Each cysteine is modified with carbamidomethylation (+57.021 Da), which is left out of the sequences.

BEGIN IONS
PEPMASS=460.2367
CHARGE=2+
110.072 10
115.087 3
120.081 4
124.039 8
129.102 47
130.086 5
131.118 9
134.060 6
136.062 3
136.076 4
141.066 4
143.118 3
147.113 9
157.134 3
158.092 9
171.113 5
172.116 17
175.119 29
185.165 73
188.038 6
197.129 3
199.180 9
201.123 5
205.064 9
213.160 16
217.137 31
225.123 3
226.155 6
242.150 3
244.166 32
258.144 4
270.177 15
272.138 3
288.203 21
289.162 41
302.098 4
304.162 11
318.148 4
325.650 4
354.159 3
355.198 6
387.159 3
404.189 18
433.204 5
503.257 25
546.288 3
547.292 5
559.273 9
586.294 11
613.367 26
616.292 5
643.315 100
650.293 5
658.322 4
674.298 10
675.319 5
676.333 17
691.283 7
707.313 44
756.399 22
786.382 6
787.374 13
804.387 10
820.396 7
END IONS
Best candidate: VLGM(ox)VDGGR (confident)
Molecular formula: C37H66N12O13S
Error: -0.5 ppm
Backbone bonds with an ion: 7 of 8
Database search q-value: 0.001
Ion assignments: 158.092 (y1-NH3) | 175.119 (y1) | 185.165 (a2) | 213.160 (b2) | 272.138 (y3-NH3) | 289.162 (y3) | 318.148 (internal-LGM(ox)) | 325.650 (y6++) | 354.159 (y7++) | 387.159 (y4-NH3) | 404.189 (y4) | 503.257 (y5) | 586.294 (y6-CH4SO) | 643.315 (y7-CH4SO) | 650.293 (y6) | 707.313 (y7) | 756.399 (y8-CH4SO) | 820.396 (y8)

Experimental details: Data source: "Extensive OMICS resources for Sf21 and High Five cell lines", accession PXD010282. The study's record names Spodoptera frugiperda and Trichoplusia ni. The sample: strain: Sf21; material: cells; extract: tryptic peptides, high pH reversed-phase prefractionated; method: MaxQuant Andromeda peak list, HCD FTMS. Digestion was done with trypsin. These are deconvoluted peaks, so an ion of higher charge, the precursor included, can appear at its 1+ m/z.